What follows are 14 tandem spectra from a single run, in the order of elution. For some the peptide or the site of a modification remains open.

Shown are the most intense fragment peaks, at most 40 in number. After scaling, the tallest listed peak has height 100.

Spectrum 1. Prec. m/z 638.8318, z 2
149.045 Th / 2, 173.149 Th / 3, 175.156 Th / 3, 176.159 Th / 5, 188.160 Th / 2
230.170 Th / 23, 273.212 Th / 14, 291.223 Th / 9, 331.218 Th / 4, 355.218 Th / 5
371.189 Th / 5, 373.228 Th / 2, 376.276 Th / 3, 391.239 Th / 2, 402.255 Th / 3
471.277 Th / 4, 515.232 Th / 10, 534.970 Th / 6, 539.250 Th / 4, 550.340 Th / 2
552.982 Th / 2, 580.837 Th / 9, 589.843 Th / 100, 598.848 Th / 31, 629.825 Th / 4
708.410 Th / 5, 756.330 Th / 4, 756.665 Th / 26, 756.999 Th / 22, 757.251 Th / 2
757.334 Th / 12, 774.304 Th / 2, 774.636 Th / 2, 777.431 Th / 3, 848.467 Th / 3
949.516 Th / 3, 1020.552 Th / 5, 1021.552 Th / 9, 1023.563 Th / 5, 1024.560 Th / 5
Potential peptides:
#1 (tmt)-TAS(ph)ASSSK(tmt), probability 98%
Chemical formula: C44[13C]8H92N11[15N]2O21P | Matched intensity: 42% | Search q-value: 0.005 | Precursor neutral mass: 1275.649 Da
Labelled peaks:
mz,ion
376.276,y1
550.340,y3
708.410,y5
331.218,b1
402.255,b2
777.431,y6-H3PO4
848.467,y7-H3PO4
471.277,b3-H3PO4
589.843,p-H3PO4++
629.825,p-H2O++
230.170,cleaved tag

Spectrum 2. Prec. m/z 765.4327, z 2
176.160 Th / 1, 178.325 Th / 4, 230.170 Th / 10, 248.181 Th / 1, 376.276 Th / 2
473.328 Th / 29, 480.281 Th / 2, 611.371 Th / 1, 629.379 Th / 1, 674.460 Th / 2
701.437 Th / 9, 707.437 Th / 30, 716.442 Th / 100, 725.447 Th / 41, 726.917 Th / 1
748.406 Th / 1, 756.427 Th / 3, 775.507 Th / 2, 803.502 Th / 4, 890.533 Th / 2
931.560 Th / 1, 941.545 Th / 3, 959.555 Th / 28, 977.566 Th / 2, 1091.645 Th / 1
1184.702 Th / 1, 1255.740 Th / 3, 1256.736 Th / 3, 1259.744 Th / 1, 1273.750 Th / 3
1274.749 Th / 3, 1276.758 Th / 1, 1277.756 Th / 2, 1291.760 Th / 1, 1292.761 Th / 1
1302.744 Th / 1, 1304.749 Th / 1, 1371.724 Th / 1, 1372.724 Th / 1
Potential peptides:
#1 (tmt)-SK(tmt)ESS(ph)PK(tmt), probability 98%
Chemical formula: C55[13C]12H116N12[15N]3O22P | Matched intensity: 60% | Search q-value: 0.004 | Precursor neutral mass: 1528.851 Da
Labelled peaks:
mz,ion
376.276,y1
473.328,y2
674.460,b2
803.502,b3
890.533,b4
629.379,y4-H3PO4
959.555,b5-H3PO4
480.281,b5-H3PO4++
775.507,a3
716.442,p-H3PO4++
756.427,p-H2O++
230.170,cleaved tag

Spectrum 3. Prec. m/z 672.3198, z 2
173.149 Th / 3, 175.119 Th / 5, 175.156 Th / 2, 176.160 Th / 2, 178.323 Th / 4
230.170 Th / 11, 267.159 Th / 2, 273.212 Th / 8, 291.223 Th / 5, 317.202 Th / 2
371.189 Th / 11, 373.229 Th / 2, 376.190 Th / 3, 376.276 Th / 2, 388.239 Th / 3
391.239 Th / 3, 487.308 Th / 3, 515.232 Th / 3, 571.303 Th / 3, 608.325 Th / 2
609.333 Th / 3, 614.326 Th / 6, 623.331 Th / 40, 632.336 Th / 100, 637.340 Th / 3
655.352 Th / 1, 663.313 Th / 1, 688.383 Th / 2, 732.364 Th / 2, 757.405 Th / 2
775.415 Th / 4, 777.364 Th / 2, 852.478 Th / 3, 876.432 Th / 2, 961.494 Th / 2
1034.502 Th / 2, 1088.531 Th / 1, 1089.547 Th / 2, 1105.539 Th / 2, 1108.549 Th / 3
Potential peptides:
#1 (tmt)-SAVGSGS(ph)WQR, probability 90%
#2 (tmt)-SAVGS(ph)GSWQR, probability 10%
The doubt is over which residue is modified.
Chemical formula: C51[13C]4H88N16[15N]O20P | Matched intensity: 26% | Precursor neutral mass: 1342.625 Da
Labelled peaks for the first candidate:
mz,ion
175.119,y1
317.202,b1
388.239,b2
487.308,b3
688.383,b6
757.405,b7-H3PO4
623.331,p-H3PO4++
663.313,p-H2O++
230.170,cleaved tag

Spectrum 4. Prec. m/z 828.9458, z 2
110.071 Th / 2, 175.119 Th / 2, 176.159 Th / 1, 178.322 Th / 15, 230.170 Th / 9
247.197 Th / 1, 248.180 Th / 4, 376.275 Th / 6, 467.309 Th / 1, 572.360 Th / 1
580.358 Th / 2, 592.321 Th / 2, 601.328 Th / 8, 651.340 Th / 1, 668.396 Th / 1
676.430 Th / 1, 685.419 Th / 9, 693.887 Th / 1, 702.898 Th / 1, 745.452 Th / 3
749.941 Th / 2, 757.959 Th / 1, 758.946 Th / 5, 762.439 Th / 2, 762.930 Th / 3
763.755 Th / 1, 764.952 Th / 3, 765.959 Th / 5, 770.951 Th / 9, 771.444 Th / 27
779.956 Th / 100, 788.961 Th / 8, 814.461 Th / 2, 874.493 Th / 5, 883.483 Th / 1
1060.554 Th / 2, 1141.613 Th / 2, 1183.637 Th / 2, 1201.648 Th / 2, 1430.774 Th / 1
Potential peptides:
#1 (tmt)-LRADES(ph)GSRK(tmt), probability 98%
Chemical formula: C60[13C]8H120N19[15N]2O24P | Matched intensity: 56% | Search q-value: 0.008 | Precursor neutral mass: 1655.877 Da
Labelled peaks:
mz,ion
376.275,y1
676.430,y4
685.419,b4
814.461,b5
745.452,y5-H3PO4
874.493,y6-H3PO4
1060.554,y8-H3PO4
668.396,b4-NH3
883.483,b6-H3PO4
1183.637,b9-H3PO4
592.321,b9-H3PO4++
779.956,p-H3PO4++
230.170,cleaved tag

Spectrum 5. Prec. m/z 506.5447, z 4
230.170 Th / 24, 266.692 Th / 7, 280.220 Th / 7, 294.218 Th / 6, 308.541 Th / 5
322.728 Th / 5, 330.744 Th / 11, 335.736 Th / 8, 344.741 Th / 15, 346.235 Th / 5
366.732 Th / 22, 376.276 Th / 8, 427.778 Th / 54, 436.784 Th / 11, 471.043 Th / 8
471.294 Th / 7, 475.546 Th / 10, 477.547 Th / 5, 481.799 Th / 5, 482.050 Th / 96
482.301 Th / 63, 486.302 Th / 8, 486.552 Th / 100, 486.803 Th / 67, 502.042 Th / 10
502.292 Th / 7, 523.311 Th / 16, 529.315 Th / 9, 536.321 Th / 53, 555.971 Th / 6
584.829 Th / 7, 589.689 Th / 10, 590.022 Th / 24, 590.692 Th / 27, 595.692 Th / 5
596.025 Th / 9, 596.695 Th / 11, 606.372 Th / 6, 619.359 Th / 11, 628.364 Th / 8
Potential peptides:
#1 (tmt)-K(tmt)TPS(ph)PIEAERK(tmt), probability 95%
#2 (tmt)-K(tmt)T(ph)PSPIEAERK(tmt), probability 5%
The doubt is over which residue is modified.
Chemical formula: C78[13C]12H155N19[15N]3O27P | Matched intensity: 50% | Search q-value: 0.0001 | Precursor neutral mass: 2022.150 Da
Labelled peaks for the first candidate:
mz,ion
376.276,y1
266.692,y2++
366.732,y4++
536.321,y7++
294.218,b1++
344.741,b2++
619.359,y9-H3PO4++
335.736,b2-H2O++
427.778,b4-H3PO4++
482.050,p-H3PO4++++
502.042,p-H2O++++
502.292,p-NH3++++
230.170,cleaved tag
482.301,p-H3PO4++++ 13C

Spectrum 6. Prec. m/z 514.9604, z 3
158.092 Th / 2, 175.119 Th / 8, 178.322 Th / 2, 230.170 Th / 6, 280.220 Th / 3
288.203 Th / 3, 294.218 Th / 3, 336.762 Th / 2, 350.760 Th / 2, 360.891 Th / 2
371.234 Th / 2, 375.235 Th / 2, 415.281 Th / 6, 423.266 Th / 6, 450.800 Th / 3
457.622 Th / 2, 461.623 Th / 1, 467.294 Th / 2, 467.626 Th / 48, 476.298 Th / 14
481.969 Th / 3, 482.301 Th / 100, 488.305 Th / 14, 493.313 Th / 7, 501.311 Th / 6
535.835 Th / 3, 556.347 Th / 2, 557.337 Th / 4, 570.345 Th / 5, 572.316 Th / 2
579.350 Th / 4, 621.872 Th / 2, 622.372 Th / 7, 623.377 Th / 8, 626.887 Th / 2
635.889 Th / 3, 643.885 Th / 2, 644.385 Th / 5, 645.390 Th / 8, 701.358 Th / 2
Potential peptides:
#1 (tmt)-K(tmt)IEATS(ph)SLR, probability 65%
#2 (tmt)-K(tmt)IEAT(ph)SSLR, probability 30%
The doubt is over which residue is modified.
Precursor neutral mass: 1541.859 Da
Labelled peaks for the first candidate:
mz,ion
175.119,y1
288.203,y2
375.235,y3
294.218,b1++
350.760,b2++
415.281,b3++
450.800,b4++
158.092,y1-NH3
535.835,b6-H3PO4++
579.350,b7-H3PO4++
635.889,b8-H3PO4++
482.301,p-H3PO4+++
230.170,cleaved tag

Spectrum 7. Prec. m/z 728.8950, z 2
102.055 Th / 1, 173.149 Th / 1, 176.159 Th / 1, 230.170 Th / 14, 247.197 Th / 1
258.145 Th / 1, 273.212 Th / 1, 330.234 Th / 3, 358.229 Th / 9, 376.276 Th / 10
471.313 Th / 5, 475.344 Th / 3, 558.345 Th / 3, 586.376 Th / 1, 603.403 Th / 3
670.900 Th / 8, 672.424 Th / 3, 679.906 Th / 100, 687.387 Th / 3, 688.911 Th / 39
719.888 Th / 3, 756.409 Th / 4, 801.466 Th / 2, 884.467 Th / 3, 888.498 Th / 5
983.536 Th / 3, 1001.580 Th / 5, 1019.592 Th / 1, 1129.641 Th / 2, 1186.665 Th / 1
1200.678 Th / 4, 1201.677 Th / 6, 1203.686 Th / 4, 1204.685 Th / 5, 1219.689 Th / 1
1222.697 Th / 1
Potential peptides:
#1 (tmt)-QLSES(ph)QVK(tmt), probability 99%
Chemical formula: C54[13C]8H108N13[15N]2O22P | Matched intensity: 70% | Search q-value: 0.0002 | Precursor neutral mass: 1455.775 Da
Labelled peaks:
mz,ion
376.276,y1
475.344,y2
603.403,y3
358.229,b1
471.313,b2
558.345,b3
687.387,b4
586.376,y3-NH3
672.424,y4-H3PO4
801.466,y5-H3PO4
888.498,y6-H3PO4
1001.580,y7-H3PO4
756.409,b5-H3PO4
884.467,b6-H3PO4
983.536,b7-H3PO4
330.234,a1
679.906,p-H3PO4++
719.888,p-H2O++
102.055,immonium E
230.170,cleaved tag

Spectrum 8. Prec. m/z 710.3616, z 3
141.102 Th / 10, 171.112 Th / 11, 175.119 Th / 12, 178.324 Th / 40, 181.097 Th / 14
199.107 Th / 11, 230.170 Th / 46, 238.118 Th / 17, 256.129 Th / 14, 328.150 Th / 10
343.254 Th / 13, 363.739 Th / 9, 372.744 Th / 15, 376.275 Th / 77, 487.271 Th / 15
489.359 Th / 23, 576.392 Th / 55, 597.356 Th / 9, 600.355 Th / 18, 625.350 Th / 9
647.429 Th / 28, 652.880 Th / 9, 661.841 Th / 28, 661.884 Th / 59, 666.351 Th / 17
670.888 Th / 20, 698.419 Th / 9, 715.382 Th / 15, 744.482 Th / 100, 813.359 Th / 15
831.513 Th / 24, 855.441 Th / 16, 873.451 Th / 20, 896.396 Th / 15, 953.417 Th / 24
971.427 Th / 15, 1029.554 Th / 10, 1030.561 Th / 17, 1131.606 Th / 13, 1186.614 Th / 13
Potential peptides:
#1 (tmt)-STS(ph)IDTGPTESPASLK(tmt), probability 50%
#2 (tmt)-ST(ph)SIDTGPTESPASLK(tmt), probability 30%
#3 (tmt)-S(ph)TSIDTGPTESPASLK(tmt), probability 15%
The doubt is over which residue is modified.
Precursor neutral mass: 2128.063 Da
Labelled peaks for the first candidate:
mz,ion
376.275,y1
489.359,y2
576.392,y3
647.429,y4
744.482,y5
372.744,y5++
831.513,y6
813.359,b5
971.427,b7
363.739,y5-H2O++
487.271,b3-H3PO4
600.355,b4-H3PO4
715.382,b5-H3PO4
896.396,b6-H2O
873.451,b7-H3PO4
953.417,b7-H2O
171.112,int(PT-CO)
181.097,int(PT-H2O)
199.107,int(PT)
238.118,int(TGP-H2O)
256.129,int(TGP)
328.150,int(PTE)
230.170,cleaved tag

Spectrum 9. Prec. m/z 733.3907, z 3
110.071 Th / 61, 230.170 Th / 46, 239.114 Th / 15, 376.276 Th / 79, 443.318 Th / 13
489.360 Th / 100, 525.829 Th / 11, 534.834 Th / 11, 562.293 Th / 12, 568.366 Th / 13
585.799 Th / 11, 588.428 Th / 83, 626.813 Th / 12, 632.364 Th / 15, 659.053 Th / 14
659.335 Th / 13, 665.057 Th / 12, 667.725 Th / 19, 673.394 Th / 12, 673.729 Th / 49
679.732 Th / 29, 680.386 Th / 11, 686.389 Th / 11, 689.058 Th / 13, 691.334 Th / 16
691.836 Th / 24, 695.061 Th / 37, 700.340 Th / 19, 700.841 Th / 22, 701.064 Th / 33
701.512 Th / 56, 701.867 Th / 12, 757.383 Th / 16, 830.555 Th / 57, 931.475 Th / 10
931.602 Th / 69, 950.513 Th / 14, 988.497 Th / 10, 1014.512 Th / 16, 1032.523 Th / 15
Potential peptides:
#1 (tmt)-AM(ox)IAT(ph)SETHTELVIK(tmt), probability 50%
#2 (tmt)-AM(ox)IATS(ph)ETHTELVIK(tmt), probability 45%
The doubt is over which residue is modified.
Precursor neutral mass: 2197.150 Da
Labelled peaks for the first candidate:
mz,ion
376.276,y1
489.360,y2
588.428,y3
701.512,y4
830.555,y5
931.602,y6
534.834,y7++
632.364,b4
525.829,y7-H2O++
568.366,b4-CH4SO
931.475,b7-H3PO4
1032.523,b8-H3PO4
700.340,b11-H3PO4++
239.114,int(TH)
110.071,immonium H
230.170,cleaved tag
700.841,b11-H3PO4++ 13C

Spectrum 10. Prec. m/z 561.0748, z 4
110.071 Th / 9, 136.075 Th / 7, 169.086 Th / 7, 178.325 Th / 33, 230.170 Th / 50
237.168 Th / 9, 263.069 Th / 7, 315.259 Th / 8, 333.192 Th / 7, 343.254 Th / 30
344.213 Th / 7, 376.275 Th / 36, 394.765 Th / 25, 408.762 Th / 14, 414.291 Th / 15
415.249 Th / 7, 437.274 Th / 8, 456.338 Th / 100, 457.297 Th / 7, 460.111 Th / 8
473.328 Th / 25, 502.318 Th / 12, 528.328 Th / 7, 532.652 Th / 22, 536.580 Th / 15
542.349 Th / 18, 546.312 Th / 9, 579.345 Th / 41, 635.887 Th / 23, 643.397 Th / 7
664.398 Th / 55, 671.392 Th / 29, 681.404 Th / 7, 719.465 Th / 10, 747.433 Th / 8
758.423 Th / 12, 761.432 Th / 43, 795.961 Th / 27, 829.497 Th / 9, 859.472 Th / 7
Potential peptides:
#1 (tmt)-LLPPS(ph)PGLATRPSTAPK(tmt), probability 99%
Chemical formula: C93[13C]8H172N23[15N]2O29P | Matched intensity: 58% | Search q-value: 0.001 | Precursor neutral mass: 2240.270 Da
Labelled peaks:
mz,ion
376.275,y1
473.328,y2
237.168,y2++
829.497,y6
415.249,y6++
579.345,y9++
635.887,y10++
664.398,y11++
343.254,b1
456.338,b2
747.433,y13-H3PO4++
795.961,y14-H3PO4++
719.465,b5-H3PO4
315.259,a1
536.580,p-H3PO4++++
230.170,cleaved tag

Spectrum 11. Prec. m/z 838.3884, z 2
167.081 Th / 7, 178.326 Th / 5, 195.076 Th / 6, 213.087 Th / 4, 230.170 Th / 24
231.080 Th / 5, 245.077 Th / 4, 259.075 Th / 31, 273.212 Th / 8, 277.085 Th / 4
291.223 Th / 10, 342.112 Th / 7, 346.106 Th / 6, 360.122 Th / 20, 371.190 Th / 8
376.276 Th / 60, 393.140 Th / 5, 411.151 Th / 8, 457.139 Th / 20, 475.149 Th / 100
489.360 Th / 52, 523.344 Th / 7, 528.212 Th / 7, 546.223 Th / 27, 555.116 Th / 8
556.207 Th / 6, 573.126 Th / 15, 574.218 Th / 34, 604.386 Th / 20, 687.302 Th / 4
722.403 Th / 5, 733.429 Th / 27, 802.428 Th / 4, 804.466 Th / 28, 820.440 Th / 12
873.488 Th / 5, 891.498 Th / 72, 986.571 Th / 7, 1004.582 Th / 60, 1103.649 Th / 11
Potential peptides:
#1 (ac)-SM(ox)T(ph)DVLSAEDIK(tmt), probability 65%
#2 (ac)-S(ph)M(ox)TDVLSAEDIK(tmt), probability 35%
The doubt is over which residue is modified.
Precursor neutral mass: 1674.762 Da
Labelled peaks for the first candidate:
mz,ion
376.276,y1
489.360,y2
604.386,y3
733.429,y4
804.466,y5
891.498,y6
1004.582,y7
1103.649,y8
277.085,b2
573.126,b4
873.488,y6-H2O
986.571,y7-H2O
213.087,b2-CH4SO
259.075,b2-H2O
360.122,b3-H3PO4
475.149,b4-H3PO4
555.116,b4-H2O
574.218,b5-H3PO4
687.302,b6-H3PO4
245.077,int(ED)
230.170,cleaved tag

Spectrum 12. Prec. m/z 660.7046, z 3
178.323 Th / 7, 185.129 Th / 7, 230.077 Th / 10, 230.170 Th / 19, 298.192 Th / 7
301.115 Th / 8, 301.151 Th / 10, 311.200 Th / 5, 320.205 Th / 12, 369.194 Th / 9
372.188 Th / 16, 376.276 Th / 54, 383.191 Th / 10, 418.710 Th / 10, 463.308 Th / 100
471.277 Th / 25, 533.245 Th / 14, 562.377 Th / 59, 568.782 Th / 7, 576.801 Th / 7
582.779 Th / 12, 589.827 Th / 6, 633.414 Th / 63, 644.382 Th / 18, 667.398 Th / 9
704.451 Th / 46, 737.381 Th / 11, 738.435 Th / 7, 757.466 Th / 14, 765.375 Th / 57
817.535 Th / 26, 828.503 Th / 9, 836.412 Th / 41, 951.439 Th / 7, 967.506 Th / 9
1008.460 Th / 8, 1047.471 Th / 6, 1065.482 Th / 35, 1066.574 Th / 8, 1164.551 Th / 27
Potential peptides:
#1 (tmt)-ATS(ph)PVANGGVLAAVSK(tmt), probability 90%
#2 (tmt)-AT(ph)SPVANGGVLAAVSK(tmt), probability 10%
The doubt is over which residue is modified.
Chemical formula: C78[13C]8H149N20[15N]2O28P | Matched intensity: 65% | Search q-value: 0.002 | Precursor neutral mass: 1979.092 Da
Labelled peaks for the first candidate:
mz,ion
376.276,y1
463.308,y2
562.377,y3
633.414,y4
704.451,y5
817.535,y6
765.375,b5
836.412,b6
471.277,b3-H3PO4
667.398,b5-H3PO4
738.435,b6-H3PO4
1047.471,b9-NH3
737.381,a5
185.129,int(LA)
230.170,cleaved tag

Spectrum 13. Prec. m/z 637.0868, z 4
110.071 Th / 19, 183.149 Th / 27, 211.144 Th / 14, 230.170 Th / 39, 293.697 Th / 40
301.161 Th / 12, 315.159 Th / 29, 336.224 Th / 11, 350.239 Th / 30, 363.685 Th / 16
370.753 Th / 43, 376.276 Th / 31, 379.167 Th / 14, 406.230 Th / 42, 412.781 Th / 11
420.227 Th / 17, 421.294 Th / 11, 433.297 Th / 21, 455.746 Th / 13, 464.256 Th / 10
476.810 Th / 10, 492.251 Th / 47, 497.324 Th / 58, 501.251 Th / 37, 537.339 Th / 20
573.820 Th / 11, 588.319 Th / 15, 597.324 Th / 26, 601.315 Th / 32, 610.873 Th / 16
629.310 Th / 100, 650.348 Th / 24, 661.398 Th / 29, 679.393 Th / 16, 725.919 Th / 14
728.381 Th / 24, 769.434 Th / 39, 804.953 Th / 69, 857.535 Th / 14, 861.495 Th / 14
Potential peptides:
#1 (tmt)-C(mmts)LHPLASETFVS(ph)K(tmt)DGK(tmt), probability 98%
Chemical formula: C101[13C]12H185N23[15N]3O33PS2 | Matched intensity: 59% | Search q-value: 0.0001 | Precursor neutral mass: 2544.318 Da
Labelled peaks:
mz,ion
376.276,y1
433.297,y2
379.167,b1
492.251,b2
629.310,b3
315.159,b3++
363.685,b4++
420.227,b5++
455.746,b6++
537.339,y6-H3PO4++
610.873,y7-H3PO4++
661.398,y8-H3PO4++
725.919,y9-H3PO4++
769.434,y10-H3PO4++
804.953,y11-H3PO4++
861.495,y12-H3PO4++
464.256,a2
601.315,a3
183.149,int(PL-CO)
211.144,int(PL)
110.071,immonium H
230.170,cleaved tag

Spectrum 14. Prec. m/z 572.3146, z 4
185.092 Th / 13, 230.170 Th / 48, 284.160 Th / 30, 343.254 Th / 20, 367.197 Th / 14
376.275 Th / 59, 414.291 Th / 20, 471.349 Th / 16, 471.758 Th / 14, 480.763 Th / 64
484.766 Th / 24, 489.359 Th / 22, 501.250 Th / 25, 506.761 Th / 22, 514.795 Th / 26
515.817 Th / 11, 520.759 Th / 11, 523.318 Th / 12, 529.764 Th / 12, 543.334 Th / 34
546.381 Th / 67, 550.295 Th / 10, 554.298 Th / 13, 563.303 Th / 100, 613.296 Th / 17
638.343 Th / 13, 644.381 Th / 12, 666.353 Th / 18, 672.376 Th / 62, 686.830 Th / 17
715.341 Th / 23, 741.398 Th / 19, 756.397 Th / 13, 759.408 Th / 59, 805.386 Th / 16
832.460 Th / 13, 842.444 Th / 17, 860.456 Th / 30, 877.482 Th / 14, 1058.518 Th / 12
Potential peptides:
#1 (tmt)-SDS(ph)PGK(tmt)DFGPTLGLK(tmt), probability 90%
#2 (tmt)-S(ph)DSPGK(tmt)DFGPTLGLK(tmt), probability 5%
The doubt is over which residue is modified.
Chemical formula: C91[13C]12H168N20[15N]3O32P | Matched intensity: 31% | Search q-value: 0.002 | Precursor neutral mass: 2285.229 Da
Labelled peaks for the first candidate:
mz,ion
376.275,y1
489.359,y2
546.381,y3
613.296,b7++
686.830,b8++
715.341,b9++
471.349,y2-H2O
501.250,b3-H3PO4
666.353,b9-H3PO4++
805.386,b11-H2O++
230.170,cleaved tag

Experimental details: The sample originates from Mus musculus. The digestion used trypsin. The spectra were recorded on Orbitrap Fusion Lumos.